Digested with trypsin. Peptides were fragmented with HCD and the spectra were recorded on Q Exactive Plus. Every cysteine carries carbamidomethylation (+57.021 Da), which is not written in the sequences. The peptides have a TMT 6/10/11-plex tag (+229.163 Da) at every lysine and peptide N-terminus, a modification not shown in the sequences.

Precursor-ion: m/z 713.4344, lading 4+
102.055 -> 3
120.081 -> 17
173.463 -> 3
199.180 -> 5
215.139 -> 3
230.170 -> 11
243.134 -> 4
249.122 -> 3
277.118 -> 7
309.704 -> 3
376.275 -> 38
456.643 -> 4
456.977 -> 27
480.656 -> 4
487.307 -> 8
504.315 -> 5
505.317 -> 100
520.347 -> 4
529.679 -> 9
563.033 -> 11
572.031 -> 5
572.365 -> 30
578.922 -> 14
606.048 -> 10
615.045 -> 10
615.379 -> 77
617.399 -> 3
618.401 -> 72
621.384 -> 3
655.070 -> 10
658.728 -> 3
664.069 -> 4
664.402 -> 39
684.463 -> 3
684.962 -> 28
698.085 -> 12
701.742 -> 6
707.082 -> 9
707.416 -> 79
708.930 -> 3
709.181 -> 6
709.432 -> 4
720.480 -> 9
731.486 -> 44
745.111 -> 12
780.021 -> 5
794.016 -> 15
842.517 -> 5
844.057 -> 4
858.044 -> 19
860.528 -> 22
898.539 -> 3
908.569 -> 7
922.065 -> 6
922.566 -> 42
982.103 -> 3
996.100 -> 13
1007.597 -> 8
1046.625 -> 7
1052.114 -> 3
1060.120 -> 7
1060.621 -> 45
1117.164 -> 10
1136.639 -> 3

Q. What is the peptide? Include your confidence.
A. KVLKPDAFQEFELIEK (prob. 0.99)

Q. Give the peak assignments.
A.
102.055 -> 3 imm(E)
120.081 -> 17 imm(F)
173.463 -> 3 ?
199.180 -> 5 ?
215.139 -> 3 internal EL-28
230.170 -> 11 whole tag
243.134 -> 4 internal EL
249.122 -> 3 internal EF-28
277.118 -> 7 internal EF
309.704 -> 3 y3^2
376.275 -> 38 y1
456.643 -> 4 ?
456.977 -> 27 b6^3
480.656 -> 4 b7^3
487.307 -> 8 y2-18
504.315 -> 5 ?
505.317 -> 100 y2
520.347 -> 4 ?
529.679 -> 9 b8^3
563.033 -> 11 ?
572.031 -> 5 ?
572.365 -> 30 b9^3
578.922 -> 14 b4^2
606.048 -> 10 ?
615.045 -> 10 ?
615.379 -> 77 b10^3
617.399 -> 3 ?
618.401 -> 72 y3
621.384 -> 3 ?
655.070 -> 10 ?
658.728 -> 3 ?
664.069 -> 4 ?
664.402 -> 39 b11^3
684.463 -> 3 ?
684.962 -> 28 b6^2
698.085 -> 12 ?
701.742 -> 6 ?
707.082 -> 9 ?
707.416 -> 79 b12^3
708.930 -> 3 prec-18^4
709.181 -> 6 prec-17^4
709.432 -> 4 prec-17^4+i
720.480 -> 9 b7^2
731.486 -> 44 y4
745.111 -> 12 b13^3
780.021 -> 5 ?
794.016 -> 15 b8^2
842.517 -> 5 y5-18
844.057 -> 4 ?
858.044 -> 19 b9^2
860.528 -> 22 y5
898.539 -> 3 ?
908.569 -> 7 ?
922.065 -> 6 ?
922.566 -> 42 b10^2
982.103 -> 3 ?
996.100 -> 13 b11^2
1007.597 -> 8 y6
1046.625 -> 7 ?
1052.114 -> 3 b12-17^2
1060.120 -> 7 ?
1060.621 -> 45 b12^2
1117.164 -> 10 b13^2
1136.639 -> 3 y7

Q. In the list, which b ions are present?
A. b4, b6, b7, b8, b9, b10, b11, b12 and b13.

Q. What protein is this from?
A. NADH-cytochrome b5 reductase (CTHT_0022690, G0S4G1, Chaetomium thermophilum), residues 56 to 71.

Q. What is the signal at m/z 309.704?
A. The ion y3^2 gives the peak at m/z 309.704; it corresponds to the last 3 residues (IEK), charge 2+.